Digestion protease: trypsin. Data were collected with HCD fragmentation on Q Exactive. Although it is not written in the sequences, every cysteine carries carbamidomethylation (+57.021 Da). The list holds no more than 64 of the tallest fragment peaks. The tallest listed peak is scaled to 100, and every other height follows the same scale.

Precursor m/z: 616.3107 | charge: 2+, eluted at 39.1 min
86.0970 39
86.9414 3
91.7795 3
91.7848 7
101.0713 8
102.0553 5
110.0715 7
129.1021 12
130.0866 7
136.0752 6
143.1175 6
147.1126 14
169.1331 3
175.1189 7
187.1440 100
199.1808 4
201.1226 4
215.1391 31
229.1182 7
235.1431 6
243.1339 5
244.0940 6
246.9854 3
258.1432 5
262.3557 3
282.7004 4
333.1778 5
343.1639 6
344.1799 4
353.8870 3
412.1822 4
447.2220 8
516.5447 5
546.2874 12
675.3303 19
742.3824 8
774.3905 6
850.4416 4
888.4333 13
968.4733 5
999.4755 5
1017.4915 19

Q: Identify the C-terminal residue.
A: Lysine, written K.

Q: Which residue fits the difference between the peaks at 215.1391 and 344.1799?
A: They sit 129.0408 apart, and that matches glutamate (E) (residue mass 129.0426).

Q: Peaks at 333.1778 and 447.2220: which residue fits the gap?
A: Observed difference: 114.0442. Matching residue: asparagine (N). Residue mass: 114.0429.

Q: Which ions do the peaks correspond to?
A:
y1 +K: 147.1126
y3 +GE: 333.1778
y4 +N: 447.2220
y5 +V: 546.2874
y6 +E: 675.3303
y7 +V: 774.3905
y8 +N: 888.4333
y9 +E: 1017.4915
b2 +TL: 215.1391
b3 +E: 344.1799
y1-H2O: 129.1021
y1-NH3: 130.0866
y2-H2O: 258.1432
y9-H2O: 999.4755
a2: 187.1440
internal VE-CO: 201.1226
internal VE: 229.1182
internal LE: 243.1339
internal EN: 244.0940
internal ENV: 343.1639
Imm-L/I: 86.0970
Imm-E: 102.0553

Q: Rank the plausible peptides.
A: TLENVEVNGEK
Confidence: 0.99

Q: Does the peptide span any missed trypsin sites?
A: No missed cleavages.

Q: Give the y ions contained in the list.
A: y1, y3, y4, y5, y6, y7, y8 and y9.

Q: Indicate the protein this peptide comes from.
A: Peptidyl-prolyl cis-trans isomerase D (Ppid, Q9CR16), residues 161 to 171.